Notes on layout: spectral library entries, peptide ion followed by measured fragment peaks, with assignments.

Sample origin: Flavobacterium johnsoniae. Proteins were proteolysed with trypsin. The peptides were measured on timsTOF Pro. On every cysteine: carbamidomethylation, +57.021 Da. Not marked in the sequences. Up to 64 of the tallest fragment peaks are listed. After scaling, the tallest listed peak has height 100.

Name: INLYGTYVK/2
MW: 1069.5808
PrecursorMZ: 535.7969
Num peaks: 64
211.106 8 b2-NH3
227.103 5
228.133 7 b2
230.074 9
296.194 4
299.172 6
304.130 11 internal-YGT-H2O
322.138 14 internal-YGT
341.216 6 b3
346.177 6
375.204 4
390.231 6
395.173 4
409.142 4
409.238 4 y3
414.241 4
422.210 7
432.229 7
442.245 5
458.207 5
459.255 4
461.729 10
467.192 8
469.208 3
477.289 6
485.202 5 internal-YGTY
487.273 4
521.270 4
527.281 4 precursor-NH3++
538.250 5
538.264 3
549.305 4 y5-H2O
550.308 8
556.278 4
567.316 99 y5
581.300 4
609.301 5
618.254 5
641.297 7
652.336 3
662.355 4 b6
669.352 5
677.289 4
689.418 5
694.324 4
701.369 6
712.327 6
730.379 48 y6
756.357 6
760.369 4
770.480 5
773.402 4
788.482 4
793.377 6
828.411 5
829.597 4
843.455 100 y7
843.501 4
875.472 6
890.439 4
941.475 12
957.509 49 y8
957.547 5
969.491 4
Chance of being right: 0.98

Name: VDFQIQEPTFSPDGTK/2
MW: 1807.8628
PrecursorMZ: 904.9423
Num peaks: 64
305.170 4
324.122 5
329.185 4
358.149 5
379.199 5
381.197 4
391.164 15
416.190 4
430.207 5
440.219 5
445.204 4
445.247 4
457.249 6
471.261 5
473.209 4
481.067 4
482.228 4
490.232 22 b4
504.242 18 internal-DFQI
516.246 4
517.262 10 y5
518.268 14
583.260 4
585.308 4 b5-H2O
586.287 9 b5-NH3
603.285 4
603.313 55 b5
604.290 20 y6
607.306 5
613.287 6
645.289 5 internal-PTFSPD
646.318 4
660.327 7 y12++
680.301 4
714.344 6 b6-NH3
730.843 5
731.376 21 b6
731.408 5
761.348 4
763.372 5
832.427 4
844.426 4
852.409 5 y8
860.413 43 b7
894.924 4
901.160 6
907.424 9
949.462 100 y9
950.441 8
962.374 5
1060.485 6 y10-H2O
1078.504 36 y10
1189.533 8 y11-NH3
1190.548 10
1201.547 4
1206.559 45 y11
1206.600 5
1278.568 4
1319.642 13 y12
1320.656 17 y12 iso1
1594.767 27 y14
1791.846 34
1793.796 9
1808.870 95 precursor
Chance of being right: 0.99